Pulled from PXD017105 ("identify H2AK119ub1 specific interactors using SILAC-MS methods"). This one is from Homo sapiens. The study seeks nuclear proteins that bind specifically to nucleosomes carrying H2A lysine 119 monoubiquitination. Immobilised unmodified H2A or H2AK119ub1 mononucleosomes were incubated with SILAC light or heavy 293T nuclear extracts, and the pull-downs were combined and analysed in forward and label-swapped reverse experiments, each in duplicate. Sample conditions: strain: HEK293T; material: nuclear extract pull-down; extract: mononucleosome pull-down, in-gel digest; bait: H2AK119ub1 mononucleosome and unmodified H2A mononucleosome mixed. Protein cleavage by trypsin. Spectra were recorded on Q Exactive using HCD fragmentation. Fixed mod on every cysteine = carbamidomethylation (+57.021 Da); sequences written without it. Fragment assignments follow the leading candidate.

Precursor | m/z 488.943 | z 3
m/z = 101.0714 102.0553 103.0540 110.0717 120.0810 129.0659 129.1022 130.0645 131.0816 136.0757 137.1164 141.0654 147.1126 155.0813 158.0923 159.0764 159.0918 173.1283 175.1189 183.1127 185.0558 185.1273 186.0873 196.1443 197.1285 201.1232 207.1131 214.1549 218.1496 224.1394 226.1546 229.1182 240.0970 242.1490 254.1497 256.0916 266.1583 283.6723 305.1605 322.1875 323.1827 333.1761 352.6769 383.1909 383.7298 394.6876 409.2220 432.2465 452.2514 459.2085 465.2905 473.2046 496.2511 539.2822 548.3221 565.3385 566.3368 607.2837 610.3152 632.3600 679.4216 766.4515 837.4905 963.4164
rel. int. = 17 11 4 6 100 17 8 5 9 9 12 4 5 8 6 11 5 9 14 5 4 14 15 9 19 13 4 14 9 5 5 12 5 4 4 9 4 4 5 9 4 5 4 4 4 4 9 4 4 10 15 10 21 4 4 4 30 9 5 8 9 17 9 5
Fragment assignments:
185.13: y1+
465.29: y4+
566.34: y5+
283.67: y5++
679.42: y6+
766.45: y7+
383.73: y7++
837.49: y8+
242.15: b2+
548.32: y5-H2O+
224.14: b2-H2O+
452.25: b4-H2O+
539.28: b5-H2O+
610.32: b6-H2O+
101.07: a1+
214.15: a2+
Sequences that fit:
1. QILDSAASLTGSK[Label:13C(6)15N(2)]R[Label:13C(6)15N(4)] (prob. 99%)
Modified residues: a heavy SILAC label on K13 and a heavy SILAC label on R14 | Chemical formula: C48[13C]12H107N13[15N]6O22 | Intensity explained: 25% | Organism: Homo sapiens